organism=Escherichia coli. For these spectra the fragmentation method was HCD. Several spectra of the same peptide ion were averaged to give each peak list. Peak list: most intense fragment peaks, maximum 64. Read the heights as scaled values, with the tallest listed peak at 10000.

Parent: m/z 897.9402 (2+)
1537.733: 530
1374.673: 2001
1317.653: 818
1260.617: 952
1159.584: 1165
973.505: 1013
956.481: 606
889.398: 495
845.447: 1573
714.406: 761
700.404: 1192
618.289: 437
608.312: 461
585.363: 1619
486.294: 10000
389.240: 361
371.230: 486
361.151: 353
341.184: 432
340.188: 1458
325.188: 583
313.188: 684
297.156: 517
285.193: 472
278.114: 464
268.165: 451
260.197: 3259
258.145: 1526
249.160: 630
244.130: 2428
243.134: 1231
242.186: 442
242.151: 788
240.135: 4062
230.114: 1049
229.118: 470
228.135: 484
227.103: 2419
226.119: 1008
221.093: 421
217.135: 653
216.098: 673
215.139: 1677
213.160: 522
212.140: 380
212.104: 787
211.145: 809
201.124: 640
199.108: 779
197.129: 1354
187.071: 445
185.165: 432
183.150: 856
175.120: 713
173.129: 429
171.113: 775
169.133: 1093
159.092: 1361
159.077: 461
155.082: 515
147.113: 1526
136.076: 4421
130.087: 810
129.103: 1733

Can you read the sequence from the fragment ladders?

The 2+ precursor ion, m/z 897.9402, has neutral mass 1793.866 Da.

y ladder as read from the C-terminus, with water plus a proton (19.018) as the base:
y1 147.113: +128.095 = K
y2 260.197: +113.084 = L/I
y3 389.240: +129.043 = E
y4 486.294: +97.054 = P
y5 585.363: +99.069 = V
y6 714.406: +129.043 = E
y7 845.447: +131.041 = M
y8 973.505: +128.058 = Q
y9 1159.584: +186.079 = W
y11 1317.653: +158.069 = perhaps A + S, or G + T (order unknown)
y12 1374.673: +57.020 = G
y13 1537.733: +163.060 = Y
Last y ion to MH+: 257.14 = perhaps E + K, or R + T (order unknown)

That gives [257.14 Da]YG[158.069 Da]WQMEVPELK; these steps do not settle the rest. L stands for leucine or isoleucine, which have the same mass.

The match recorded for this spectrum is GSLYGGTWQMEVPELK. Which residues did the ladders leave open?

Gap 257.14 -> GSL (257.138)
Gap 158.069 -> GT (158.069)
The whole peptide comes to 1793.866 Da, against 1793.866 measured.

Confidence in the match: 0.99
Ions assigned:
  147.113 y1
  260.197 y2
  389.240 y3
  486.294 y4
  585.363 y5
  714.406 y6
  845.447 y7
  973.505 y8
  1159.584 y9
  1317.653 y11
  1374.673 y12
  1537.733 y13
  258.145 b3
  129.103 y1-H2O
  130.087 y1-NH3
  242.186 y2-H2O
  371.230 y3-H2O
  956.481 y8-NH3
  240.135 b3-H2O
  618.289 b7-H2O
  159.077 int GT
  169.133 int VP-CO
  173.129 int SL-CO
  197.129 int VP
  199.108 int PE-CO
  201.124 int SL
  215.139 int EL-CO
  216.098 int GGT
  221.093 int YG
  227.103 int PE
  229.118 int EV
  243.134 int EL
  278.114 int YGG
  340.188 int PEL
  136.076 imm(Y)
  159.092 imm(W)